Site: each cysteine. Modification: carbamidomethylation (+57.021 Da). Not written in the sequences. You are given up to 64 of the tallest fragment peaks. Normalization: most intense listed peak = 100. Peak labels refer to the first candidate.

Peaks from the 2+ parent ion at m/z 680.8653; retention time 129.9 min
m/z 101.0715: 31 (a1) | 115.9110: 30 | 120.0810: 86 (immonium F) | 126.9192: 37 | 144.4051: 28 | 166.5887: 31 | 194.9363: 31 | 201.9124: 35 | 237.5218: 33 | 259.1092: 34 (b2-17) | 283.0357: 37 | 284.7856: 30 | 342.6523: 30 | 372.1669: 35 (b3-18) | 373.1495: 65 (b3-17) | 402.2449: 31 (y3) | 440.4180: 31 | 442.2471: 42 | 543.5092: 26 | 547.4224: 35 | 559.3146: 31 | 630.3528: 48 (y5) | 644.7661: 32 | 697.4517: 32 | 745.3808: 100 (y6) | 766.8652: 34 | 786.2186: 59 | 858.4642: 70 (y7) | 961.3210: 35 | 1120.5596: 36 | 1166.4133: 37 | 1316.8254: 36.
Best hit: QFNLLDIDNLR [very likely]
Mods: none; Precursor error: +1.0 ppm; Explained intensity: 39%; Backbone bonds with an ion: 4 of 10; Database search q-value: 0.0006; Organism: Sparus aurata; Residues the ladder does not order: Q1-L4, I7-D8, N9-R11

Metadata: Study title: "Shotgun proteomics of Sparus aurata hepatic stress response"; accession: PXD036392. The origin of the sample is Sparus aurata. Label-free shotgun proteomics of gilthead seabream liver to characterise the hepatic stress response. Three separate trials (overcrowding, repeated net handling with air exposure, and hypoxia) each compared a control group with a challenged group in triplicate tanks, with two fish sampled per tank. Digestion: trypsin. The experiment used Q Exactive as its mass spectrometer.